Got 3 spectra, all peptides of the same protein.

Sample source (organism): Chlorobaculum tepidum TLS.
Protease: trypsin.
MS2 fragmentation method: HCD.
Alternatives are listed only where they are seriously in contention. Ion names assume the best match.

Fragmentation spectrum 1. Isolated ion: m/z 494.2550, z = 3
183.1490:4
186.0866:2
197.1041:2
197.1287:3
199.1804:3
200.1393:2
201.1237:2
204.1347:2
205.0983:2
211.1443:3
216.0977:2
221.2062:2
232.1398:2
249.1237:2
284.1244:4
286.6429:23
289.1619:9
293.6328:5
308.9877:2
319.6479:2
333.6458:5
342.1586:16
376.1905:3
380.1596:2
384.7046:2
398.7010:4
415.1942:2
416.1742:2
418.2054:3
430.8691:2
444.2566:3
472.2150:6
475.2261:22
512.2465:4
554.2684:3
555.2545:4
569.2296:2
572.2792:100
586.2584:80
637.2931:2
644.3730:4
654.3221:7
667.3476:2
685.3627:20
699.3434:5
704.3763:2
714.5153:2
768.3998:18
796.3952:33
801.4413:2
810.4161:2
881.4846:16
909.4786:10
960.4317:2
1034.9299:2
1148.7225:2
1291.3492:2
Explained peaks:
232.1398	y2
289.1619	y3
418.2054	y4
475.2261	y5
572.2792	y6
286.6429	y6++
685.3627	y7
472.2150	b4
586.2584	b5
293.6328	b5++
342.1586	b6++
796.3952	b7
398.7010	b7++
909.4786	b8
554.2684	y6-H2O
555.2545	y6-NH3
667.3476	y7-H2O
197.1041	b2-NH3
569.2296	b5-NH3
333.6458	b6-NH3++
768.3998	a7
881.4846	a8
183.1490	internal-PL-CO
211.1443	internal-PL
284.1244	internal-PGE
415.1942	internal-REE
Rank 1: GREENPLLPGEGGR
Confidence: almost certain

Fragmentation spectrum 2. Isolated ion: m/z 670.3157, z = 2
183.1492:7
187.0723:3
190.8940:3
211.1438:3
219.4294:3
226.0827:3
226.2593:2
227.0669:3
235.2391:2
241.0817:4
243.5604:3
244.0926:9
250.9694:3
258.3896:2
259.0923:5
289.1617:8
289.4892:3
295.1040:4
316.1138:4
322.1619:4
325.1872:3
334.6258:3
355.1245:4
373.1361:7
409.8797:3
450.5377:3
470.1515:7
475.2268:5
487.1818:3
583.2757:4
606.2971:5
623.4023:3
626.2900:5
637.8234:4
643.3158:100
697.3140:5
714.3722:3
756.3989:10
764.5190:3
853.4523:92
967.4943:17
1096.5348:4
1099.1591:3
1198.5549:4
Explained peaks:
289.1617	y3
475.2268	y5
643.3158	y7
322.1619	y7++
756.3989	y8
853.4523	y9
967.4943	y10
1096.5348	y11
244.0926	b3
373.1361	b4
487.1818	b5
697.3140	b7
626.2900	y7-NH3
226.0827	b3-H2O
355.1245	b4-H2O
470.1515	b5-NH3
183.1492	internal-PL-CO
187.0723	internal-GE
211.1438	internal-PL
241.0817	internal-EE-H2O
259.0923	internal-EE
316.1138	internal-GEE
325.1872	internal-NPL
Rank 1: GGEENPLPAGEGGR
Confidence: almost certain

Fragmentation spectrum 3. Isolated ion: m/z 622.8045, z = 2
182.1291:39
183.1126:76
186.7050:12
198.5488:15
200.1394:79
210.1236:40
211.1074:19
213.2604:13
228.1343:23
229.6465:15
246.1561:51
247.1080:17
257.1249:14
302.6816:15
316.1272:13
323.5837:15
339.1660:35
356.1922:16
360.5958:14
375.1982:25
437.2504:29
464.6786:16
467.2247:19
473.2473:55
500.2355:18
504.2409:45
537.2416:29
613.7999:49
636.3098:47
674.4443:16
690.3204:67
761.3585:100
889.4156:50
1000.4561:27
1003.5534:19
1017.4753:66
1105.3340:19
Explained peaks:
246.1561	y2
375.1982	y3
504.2409	y4
690.3204	y5
761.3585	y6
889.4156	y7
1017.4753	y8
228.1343	b2
356.1922	b3
1000.4561	y8-NH3
500.2355	y8-H2O++
210.1236	b2-H2O
211.1074	b2-NH3
339.1660	b3-NH3
467.2247	b4-NH3
200.1394	a2
613.7999	p-H2O++
257.1249	internal-QQ
316.1272	internal-WE
Rank 1: QVQQAWEEAR
Confidence: almost certain

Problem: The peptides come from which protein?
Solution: site-specific DNA-methyltransferase (adenine-specific) (CT1729, Q8KBQ5).

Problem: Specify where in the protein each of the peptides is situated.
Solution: GGEENPLPAGEGGR (486-499), GREENPLLPGEGGR (575-588), QVQQAWEEAR (926-935).

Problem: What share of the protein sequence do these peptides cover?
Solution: 38 of its 1122 residues (3%).